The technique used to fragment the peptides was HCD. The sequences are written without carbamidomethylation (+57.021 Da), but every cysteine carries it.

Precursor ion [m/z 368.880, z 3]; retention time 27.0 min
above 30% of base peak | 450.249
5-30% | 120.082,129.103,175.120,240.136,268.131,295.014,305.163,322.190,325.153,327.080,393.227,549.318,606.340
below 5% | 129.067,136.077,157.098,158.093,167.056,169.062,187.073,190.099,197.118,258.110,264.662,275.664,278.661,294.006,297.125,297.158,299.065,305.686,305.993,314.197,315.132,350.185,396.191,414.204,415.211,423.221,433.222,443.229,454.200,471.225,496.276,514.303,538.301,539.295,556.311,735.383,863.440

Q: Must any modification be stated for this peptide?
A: No, there is none to report.

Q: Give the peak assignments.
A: 175.12 y1 +R; 322.19 y2 +F; 393.23 y3 +A; 197.12 y3^2; 450.25 y4 +G; 549.32 y5 +V; 606.34 y6 +G; 735.38 y7 +E; 863.44 y8 +Q; 496.28 y9^2 +K; 556.31 b5; 278.66 b5^2; 158.09 y1-17; 305.16 y2-17; 433.22 y4-17; 423.22 y8-18^2; 538.30 b5-18; 129.07 internal GA; 129.10 internal GV-28; 157.10 internal GV; 169.06 internal EG-18; 187.07 internal EG; 258.11 internal QE; 315.13 internal QEG; 414.20 internal QEGV; 443.23 internal KQEG; 120.08 F immonium

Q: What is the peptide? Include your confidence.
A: IKQEGVGAFR
Confidence: almost certain